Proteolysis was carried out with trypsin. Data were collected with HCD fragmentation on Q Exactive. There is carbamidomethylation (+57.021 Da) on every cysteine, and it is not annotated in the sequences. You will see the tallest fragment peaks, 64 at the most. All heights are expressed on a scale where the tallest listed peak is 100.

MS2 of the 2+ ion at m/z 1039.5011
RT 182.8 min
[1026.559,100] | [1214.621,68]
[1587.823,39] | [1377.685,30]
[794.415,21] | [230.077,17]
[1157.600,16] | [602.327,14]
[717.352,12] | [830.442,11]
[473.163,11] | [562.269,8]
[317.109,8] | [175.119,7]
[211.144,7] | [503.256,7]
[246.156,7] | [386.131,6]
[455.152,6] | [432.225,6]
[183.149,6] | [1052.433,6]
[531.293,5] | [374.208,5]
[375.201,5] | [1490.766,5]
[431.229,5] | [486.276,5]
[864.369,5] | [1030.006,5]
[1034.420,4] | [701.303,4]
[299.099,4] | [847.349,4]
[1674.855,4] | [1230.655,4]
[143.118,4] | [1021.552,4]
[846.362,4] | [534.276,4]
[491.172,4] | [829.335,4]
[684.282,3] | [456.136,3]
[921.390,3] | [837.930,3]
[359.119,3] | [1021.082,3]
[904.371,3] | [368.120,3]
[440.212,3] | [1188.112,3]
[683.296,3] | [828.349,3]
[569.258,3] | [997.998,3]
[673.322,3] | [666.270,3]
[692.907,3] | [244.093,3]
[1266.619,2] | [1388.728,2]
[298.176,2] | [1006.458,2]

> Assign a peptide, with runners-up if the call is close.
NDSSSPLYGMPVLDVQEAR (99%)

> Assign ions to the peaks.
175.119 [y1] | 183.149 [internal PL-CO] | 211.144 [internal PL] | 230.077 [b2] | 246.156 [y2] | 298.176 [internal SPL] | 299.099 [b3-H2O] | 317.109 [b3] | 374.208 [internal PLY] | 375.201 [y3] | 386.131 [b4-H2O] | 431.229 [internal PLYG] | 473.163 [b5-H2O] | 491.172 [b5] | 503.256 [y4] | 562.269 [internal PLYGM] | 602.327 [y5] | 683.296 [b7-H2O] | 684.282 [b7-NH3] | 717.352 [y6] | 794.415 [y14^2+] | 830.442 [y7] | 837.930 [y15^2+] | 846.362 [b8-H2O] | 847.349 [b8-NH3] | 864.369 [b8] | 904.371 [b9-NH3] | 921.390 [b9] | 1026.559 [y9] | 1034.420 [b10-H2O] | 1052.433 [b10] | 1157.600 [y10] | 1214.621 [y11] | 1377.685 [y12] | 1490.766 [y13] | 1587.823 [y14] | 1674.855 [y15]

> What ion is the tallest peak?
For m/z 1026.559, the assignment is y9: the last 9 residues (PVLDVQEAR), charge 1+.

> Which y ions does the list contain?
y1, y2, y3, y4, y5, y6, y7, y9, y10, y11, y12, y13, y14 and y15.

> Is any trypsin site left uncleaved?
Zero.